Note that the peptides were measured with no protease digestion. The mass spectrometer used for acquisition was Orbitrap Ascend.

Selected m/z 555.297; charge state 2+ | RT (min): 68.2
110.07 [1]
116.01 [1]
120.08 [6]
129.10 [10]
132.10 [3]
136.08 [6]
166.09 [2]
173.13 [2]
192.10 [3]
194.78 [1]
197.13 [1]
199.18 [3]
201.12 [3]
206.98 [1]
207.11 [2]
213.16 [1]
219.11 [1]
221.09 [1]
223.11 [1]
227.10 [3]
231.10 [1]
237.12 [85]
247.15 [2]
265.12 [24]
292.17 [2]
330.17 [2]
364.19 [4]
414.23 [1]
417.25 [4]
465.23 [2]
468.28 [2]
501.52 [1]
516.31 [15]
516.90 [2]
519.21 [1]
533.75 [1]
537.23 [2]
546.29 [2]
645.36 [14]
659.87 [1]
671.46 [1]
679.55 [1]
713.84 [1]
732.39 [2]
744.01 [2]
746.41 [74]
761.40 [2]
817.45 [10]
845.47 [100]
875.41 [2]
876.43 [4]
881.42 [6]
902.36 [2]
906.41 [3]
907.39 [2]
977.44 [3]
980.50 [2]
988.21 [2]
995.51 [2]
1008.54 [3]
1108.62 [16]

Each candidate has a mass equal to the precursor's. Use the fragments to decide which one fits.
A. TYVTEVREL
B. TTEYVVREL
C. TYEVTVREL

Answer: A (TYVTEVREL). For the b and y ions, the match counts are 10 for A, 4 for B and 6 for C.

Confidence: very high, 99%
Ion assignments: y7 = 845.47 | a2 = 237.12 | y6 = 746.41 | b2 = 265.12 | y4 = 516.31 | y5 = 645.36 | immonium Y = 136.08 | y3 = 417.25 | b3 = 364.19 | y8 = 1008.54 | internal VT = 201.12 | y1 = 132.10 | parent-H2O++ = 546.29 | internal VTE = 330.17 | b4 = 465.23 | internal VT-CO = 173.13 | internal TE = 231.10